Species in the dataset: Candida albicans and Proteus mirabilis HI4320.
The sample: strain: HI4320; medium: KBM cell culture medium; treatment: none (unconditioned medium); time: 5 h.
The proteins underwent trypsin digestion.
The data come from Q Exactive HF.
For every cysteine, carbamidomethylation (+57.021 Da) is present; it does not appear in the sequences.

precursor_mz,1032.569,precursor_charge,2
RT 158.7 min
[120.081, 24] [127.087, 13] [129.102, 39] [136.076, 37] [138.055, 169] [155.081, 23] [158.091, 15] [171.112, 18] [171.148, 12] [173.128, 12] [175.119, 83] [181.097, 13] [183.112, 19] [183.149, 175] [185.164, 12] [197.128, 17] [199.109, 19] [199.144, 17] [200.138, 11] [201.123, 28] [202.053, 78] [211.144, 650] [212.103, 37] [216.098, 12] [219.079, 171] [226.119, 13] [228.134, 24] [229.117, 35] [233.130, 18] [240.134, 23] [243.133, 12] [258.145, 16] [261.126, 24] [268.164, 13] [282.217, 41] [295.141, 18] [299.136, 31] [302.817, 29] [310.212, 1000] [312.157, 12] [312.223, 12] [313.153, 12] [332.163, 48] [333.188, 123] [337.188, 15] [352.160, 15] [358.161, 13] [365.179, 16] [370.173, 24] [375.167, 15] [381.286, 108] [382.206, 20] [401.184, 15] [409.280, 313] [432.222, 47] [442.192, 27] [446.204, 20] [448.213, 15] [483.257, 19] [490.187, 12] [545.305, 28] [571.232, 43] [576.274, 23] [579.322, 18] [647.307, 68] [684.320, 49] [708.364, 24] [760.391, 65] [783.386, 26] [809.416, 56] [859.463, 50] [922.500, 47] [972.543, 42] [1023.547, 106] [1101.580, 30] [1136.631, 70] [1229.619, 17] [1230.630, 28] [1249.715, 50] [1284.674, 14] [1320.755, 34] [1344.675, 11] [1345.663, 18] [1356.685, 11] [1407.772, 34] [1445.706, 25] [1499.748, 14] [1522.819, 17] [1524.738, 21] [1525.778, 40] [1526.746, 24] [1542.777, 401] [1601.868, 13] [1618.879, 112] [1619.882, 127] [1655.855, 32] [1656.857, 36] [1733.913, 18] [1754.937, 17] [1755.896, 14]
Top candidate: [Delta:H(2)C(2)]-LAVVIPTNEELVIAQDASR
Confidence: high, 90%
Alternatives: nothing close
Mods: an acetaldehyde adduct on the N-terminus
Monoisotopic mass: 2063.1263 Da
Intensity explained: 62%
Source protein: Acetate kinase (ackA, B4EZD9)
Position in protein: 379-397
Species: Proteus mirabilis
Observed mass: 2063.123 Da
Order taken from the database: L1-A2, A17-S18
Ions assigned: y1-NH3 (158.091) | internal AV (171.112) | internal VV-CO (171.148) | y1 (175.119) | internal PT-H2O (181.097) | a2 (183.149) | internal PT (199.109) | internal VV (199.144) | b2 (211.144) | internal TN (216.098) | internal EL (243.133) | a3 (282.217) | internal PTN-H2O (295.141) | b3 (310.212) | internal PTN (313.153) | y3 (333.188) | a4 (381.286) | b4 (409.280) | internal PTNE (442.192) | y4 (448.213) | internal PTNEE (571.232) | y5 (576.274) | y6 (647.307) | internal PTNEEL (684.320) | y7 (760.391) | y8 (859.463) | y9 (972.543) | y10 (1101.580) | y11 (1230.630) | y12 (1344.675) | y13 (1445.706) | y14 (1542.777) | y15 (1655.855) | y15 isotope (1656.857) | y16 (1754.937)